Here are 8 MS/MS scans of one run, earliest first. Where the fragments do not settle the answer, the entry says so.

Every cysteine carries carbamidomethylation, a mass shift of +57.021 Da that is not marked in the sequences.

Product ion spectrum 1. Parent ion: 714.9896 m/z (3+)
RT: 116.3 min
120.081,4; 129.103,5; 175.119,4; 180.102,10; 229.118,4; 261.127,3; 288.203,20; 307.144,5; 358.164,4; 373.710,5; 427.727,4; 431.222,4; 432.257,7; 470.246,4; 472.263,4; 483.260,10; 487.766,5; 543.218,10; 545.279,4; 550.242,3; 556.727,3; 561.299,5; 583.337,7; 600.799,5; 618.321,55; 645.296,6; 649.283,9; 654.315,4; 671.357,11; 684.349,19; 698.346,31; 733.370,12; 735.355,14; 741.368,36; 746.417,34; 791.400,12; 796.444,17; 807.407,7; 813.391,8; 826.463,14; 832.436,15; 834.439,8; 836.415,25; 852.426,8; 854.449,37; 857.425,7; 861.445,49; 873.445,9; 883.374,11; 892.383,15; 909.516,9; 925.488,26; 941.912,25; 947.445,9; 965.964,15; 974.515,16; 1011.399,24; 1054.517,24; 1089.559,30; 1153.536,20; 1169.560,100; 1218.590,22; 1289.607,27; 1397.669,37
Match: LM(+15.99)VEELDGTKNEW(+31.99)GWCK
Confidence in the match: 0.35
Alternatives: another sequence or form (0.65)
Precursor neutral mass: 2141.947 Da
Labelled peaks: 129.10 is y1-H2O; 261.13 is b2; 307.14 is y2; 550.24 is y4; 649.28 is y10^2; 883.37 is y14-H2O^2; 892.38 is y14^2; 941.91 is y15^2; 1011.40 is y7

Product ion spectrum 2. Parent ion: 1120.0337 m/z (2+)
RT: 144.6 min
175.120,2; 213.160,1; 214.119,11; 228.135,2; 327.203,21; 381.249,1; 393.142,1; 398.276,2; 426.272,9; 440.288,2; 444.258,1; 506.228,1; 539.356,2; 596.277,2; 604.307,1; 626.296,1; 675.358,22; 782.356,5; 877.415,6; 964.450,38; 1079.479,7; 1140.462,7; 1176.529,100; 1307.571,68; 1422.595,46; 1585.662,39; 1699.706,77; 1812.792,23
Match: VNIVINYDMPDSSDSYLHR with an M+1 precursor
Confidence in the match: 0.99
Alternatives: nothing close
Modified residues: none
Matched intensity: 96%
Backbone bonds with an ion: 13 of 18
From protein: RNA helicase (BN1205_037430, B9Q0C6)
Precursor neutral mass: 2238.053 Da (M+1 peak)
Labelled peaks: 175.12 is y1; 213.16 is internal IV; 214.12 is b2; 228.14 is internal NI; 327.20 is b3; 393.14 is internal NYD; 398.28 is a4; 426.27 is b4; 440.29 is internal NIVI; 506.23 is internal INYD; 539.36 is b5; 675.36 is y5; 877.42 is y7; 964.45 is y8; 1079.48 is y9; 1176.53 is y10; 1307.57 is y11; 1422.60 is y12; 1585.66 is y13; 1699.71 is y14; 1812.79 is y15

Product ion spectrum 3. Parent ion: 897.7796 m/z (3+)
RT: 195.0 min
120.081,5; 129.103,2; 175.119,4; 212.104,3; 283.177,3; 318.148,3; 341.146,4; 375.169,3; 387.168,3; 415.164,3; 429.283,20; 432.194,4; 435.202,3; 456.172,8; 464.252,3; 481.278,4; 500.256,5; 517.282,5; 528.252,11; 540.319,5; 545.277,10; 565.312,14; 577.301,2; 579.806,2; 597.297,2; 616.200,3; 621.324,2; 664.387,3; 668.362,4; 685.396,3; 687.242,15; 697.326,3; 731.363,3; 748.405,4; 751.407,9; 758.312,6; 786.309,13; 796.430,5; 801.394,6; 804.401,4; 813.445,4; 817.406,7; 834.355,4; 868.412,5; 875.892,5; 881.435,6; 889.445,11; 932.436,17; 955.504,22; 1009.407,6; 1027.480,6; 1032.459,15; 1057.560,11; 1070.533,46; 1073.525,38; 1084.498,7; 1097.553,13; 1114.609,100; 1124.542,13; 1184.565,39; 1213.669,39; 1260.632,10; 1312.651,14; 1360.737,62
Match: GIM(+15.99)NLPNEDCAVFVGMLQQQPGKK with an M+1 precursor
Confidence in the match: 0.90
Alternatives: nothing close
Modified residues: oxidation on M3
Matched intensity: 51%
Backbone bonds with an ion: 9 of 23
From protein: Eukaryotic translation initiation factor 3 subunit K (BN1205_072805, A0A125YTI3)
Precursor neutral mass: 2690.317 Da (M+1 peak)
Labelled peaks: 120.08 is immonium F; 129.10 is y1-H2O; 212.10 is internal PN; 283.18 is internal PGK; 318.15 is b3; 341.15 is internal PNE; 375.17 is internal IM(+15.99)N; 415.16 is b4-NH3; 429.28 is y4; 432.19 is b4; 456.17 is internal PNED; 481.28 is b5-CH4SO; 517.28 is a5; 528.25 is b5-NH3; 540.32 is y5-NH3; 545.28 is b5; 616.20 is internal PNEDC; 668.36 is y6-NH3; 685.40 is y6; 687.24 is internal PNEDCA; 796.43 is y7-NH3; 813.45 is y7; 1073.53 is y19^2; 1114.61 is y10; 1213.67 is y11; 1360.74 is y12

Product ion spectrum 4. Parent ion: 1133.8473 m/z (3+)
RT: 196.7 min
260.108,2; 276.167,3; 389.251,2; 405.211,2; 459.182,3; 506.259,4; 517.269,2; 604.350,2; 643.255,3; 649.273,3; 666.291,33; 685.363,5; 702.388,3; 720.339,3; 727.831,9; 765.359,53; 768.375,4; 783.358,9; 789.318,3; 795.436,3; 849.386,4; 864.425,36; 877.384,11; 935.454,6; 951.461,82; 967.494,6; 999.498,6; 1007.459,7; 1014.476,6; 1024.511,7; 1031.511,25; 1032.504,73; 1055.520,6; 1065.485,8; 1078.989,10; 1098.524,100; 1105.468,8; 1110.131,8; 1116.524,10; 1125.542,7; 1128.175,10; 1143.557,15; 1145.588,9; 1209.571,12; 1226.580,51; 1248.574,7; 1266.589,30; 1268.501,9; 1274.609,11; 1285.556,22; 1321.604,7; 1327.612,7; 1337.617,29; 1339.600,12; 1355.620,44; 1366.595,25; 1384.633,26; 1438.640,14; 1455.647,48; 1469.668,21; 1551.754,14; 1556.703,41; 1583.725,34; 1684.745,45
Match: QMYEEGIRDYVAQMGASNEQFSVVCTETR with an M+1 precursor
Confidence in the match: 0.99
Alternatives: nothing close
Modified residues: only the fixed ones
Matched intensity: 69%
Backbone bonds with an ion: 19 of 28
From protein: Putative transmembrane protein (BN1205_098700, B9PIN1)
Precursor neutral mass: 3398.520 Da (M+1 peak)
Labelled peaks: 260.11 is b2; 276.17 is y2; 405.21 is y3; 459.18 is internal SNEQ; 506.26 is y4; 649.27 is y5-NH3; 666.29 is y5; 765.36 is y6; 783.36 is b13-H2O^2; 864.43 is y7; 877.38 is b15-H2O^2; 951.46 is y8; 1007.46 is b8; 1098.52 is y9; 1105.47 is b9-NH3; 1209.57 is y10-NH3; 1226.58 is y10; 1285.56 is b10; 1337.62 is y11-H2O; 1355.62 is y11; 1366.60 is b11-H2O; 1384.63 is b11; 1438.64 is b12-NH3; 1455.65 is b12; 1469.67 is y12; 1556.70 is y13; 1583.73 is b13; 1684.75 is y15

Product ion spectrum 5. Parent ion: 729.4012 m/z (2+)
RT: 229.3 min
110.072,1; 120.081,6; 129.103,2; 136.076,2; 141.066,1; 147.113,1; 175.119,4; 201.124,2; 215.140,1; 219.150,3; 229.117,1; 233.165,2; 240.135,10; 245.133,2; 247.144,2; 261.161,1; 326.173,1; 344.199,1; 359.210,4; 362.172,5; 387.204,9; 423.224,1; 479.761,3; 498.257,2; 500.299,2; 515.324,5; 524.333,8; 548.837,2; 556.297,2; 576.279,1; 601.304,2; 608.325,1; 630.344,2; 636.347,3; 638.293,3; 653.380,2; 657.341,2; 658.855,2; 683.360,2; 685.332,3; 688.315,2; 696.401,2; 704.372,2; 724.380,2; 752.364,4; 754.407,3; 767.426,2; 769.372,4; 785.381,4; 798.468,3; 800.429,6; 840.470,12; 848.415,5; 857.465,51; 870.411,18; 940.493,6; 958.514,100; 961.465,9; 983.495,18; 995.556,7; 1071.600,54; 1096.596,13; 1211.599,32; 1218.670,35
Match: (+26.02)-GGVFLTGFEHLVR
Confidence in the match: 0.75
Alternatives: another sequence or form (0.25)
Precursor neutral mass: 1456.788 Da
Labelled peaks: 110.07 is immonium H; 120.08 is immonium F; 141.07 is b2; 175.12 is y1; 215.14 is internal LT; 219.15 is internal VF-CO; 233.17 is internal FL-CO; 240.14 is b3; 247.14 is internal VF; 261.16 is internal FL; 359.21 is a4; 387.20 is b4; 479.76 is y8^2; 524.33 is y4; 636.35 is y5-NH3; 653.38 is y5; 857.47 is y7; 958.51 is y8; 1071.60 is y9; 1218.67 is y10

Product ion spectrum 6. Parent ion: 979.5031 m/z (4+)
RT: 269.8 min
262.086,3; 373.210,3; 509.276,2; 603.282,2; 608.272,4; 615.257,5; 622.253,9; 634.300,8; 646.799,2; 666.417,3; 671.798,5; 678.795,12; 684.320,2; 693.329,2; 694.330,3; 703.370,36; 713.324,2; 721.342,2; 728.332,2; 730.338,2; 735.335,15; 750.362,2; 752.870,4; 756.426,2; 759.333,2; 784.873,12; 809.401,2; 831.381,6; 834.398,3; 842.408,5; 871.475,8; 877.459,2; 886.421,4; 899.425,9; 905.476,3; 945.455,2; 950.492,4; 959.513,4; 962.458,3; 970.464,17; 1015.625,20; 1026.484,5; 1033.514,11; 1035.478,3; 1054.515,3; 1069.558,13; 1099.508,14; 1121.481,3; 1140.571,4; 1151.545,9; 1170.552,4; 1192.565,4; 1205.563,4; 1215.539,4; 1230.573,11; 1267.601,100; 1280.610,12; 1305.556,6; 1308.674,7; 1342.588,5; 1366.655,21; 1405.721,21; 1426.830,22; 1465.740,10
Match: GTMAHSFVTSFSSFDQLKPELVVPPAAPTDAALQPEK with an M+1 precursor
Confidence in the match: 0.60
Alternatives: another sequence or form (0.40)
Precursor neutral mass: 3913.983 Da (M+1 peak)
Labelled peaks: 373.21 is y3; 703.37 is y14^2; 735.34 is b14-H2O^2; 756.43 is y7; 831.38 is b8; 1026.48 is b19-NH3^2; 1069.56 is y10; 1099.51 is b20^2; 1140.57 is y11; 1308.67 is y13; 1405.72 is y14

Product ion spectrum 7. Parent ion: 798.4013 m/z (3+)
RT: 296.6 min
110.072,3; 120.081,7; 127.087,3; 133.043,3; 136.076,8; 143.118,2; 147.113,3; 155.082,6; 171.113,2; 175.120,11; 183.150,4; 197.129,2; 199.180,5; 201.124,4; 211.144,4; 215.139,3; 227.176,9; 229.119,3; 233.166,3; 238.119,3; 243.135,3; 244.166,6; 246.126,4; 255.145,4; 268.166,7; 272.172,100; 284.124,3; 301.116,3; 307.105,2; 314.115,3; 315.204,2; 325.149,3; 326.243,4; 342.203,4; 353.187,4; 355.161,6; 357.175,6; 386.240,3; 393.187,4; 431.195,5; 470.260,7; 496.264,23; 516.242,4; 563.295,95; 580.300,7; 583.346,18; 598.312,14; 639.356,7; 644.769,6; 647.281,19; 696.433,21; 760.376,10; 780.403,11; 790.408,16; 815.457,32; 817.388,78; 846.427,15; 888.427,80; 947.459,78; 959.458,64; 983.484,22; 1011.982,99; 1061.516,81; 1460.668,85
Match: LLVEQLYDNACIAAGIMEDPR with an M+2 precursor
Confidence in the match: 0.98
Alternatives: nothing close
Modified residues: only the fixed ones
Matched intensity: 39%
Backbone bonds with an ion: 11 of 20
From protein: Heat shock protein 90, putative (BN1205_014980, A0A0F7UMP6)
Precursor neutral mass: 2392.182 Da (M+2 peak)
Labelled peaks: 133.04 is immonium C(cam); 136.08 is immonium Y; 175.12 is y1; 199.18 is a2; 227.18 is b2; 255.15 is y2-NH3; 272.17 is y2; 301.12 is internal DNA; 326.24 is b3; 342.20 is internal LVE; 357.18 is internal VEQ; 431.20 is internal GIME; 470.26 is internal LVEQ; 516.24 is y4; 583.35 is b5; 647.28 is y5; 696.43 is b6; 817.39 is y7; 888.43 is y8; 959.46 is y9

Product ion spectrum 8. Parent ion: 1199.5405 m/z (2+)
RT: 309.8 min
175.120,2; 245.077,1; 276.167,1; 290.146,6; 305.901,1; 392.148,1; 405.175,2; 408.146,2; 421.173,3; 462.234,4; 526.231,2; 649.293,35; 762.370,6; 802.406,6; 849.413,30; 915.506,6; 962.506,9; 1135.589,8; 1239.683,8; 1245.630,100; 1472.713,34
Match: ASFDEYFGSM(+15.99)PWLSLPFDDR with an M+2 precursor
Confidence in the match: 0.90
Alternatives: nothing close
Modified residues: oxidation on M10
Matched intensity: 86%
Backbone bonds with an ion: 9 of 19
Precursor neutral mass: 2397.066 Da (M+2 peak)
Labelled peaks: 175.12 is y1; 245.08 is internal DE; 290.15 is y2; 392.15 is internal FDE; 405.18 is y3; 421.17 is b4; 649.29 is y5; 762.37 is y6; 849.41 is y7; 962.51 is y8; 1245.63 is y10; 1472.71 is y13-CH4SO

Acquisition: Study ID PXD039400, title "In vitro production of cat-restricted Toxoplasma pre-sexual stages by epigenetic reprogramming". Organisms in this study: Homo sapiens and Toxoplasma gondii RH. Recorded for this sample: strain: RH AP2XII-1 mAID / AP2XI-2 mAID; material: infected human foreskin fibroblast cells; genotype: AP2XII-1 and AP2XI-2 conditional double knockdown (auxin-inducible degron); treatment: indole-3-acetic acid (AP2 depletion); time: 48 h; medium: DMEM with 10% fetal bovine serum. The peptides come from proteins digested with trypsin. The mass spectrometer was Q Exactive HF.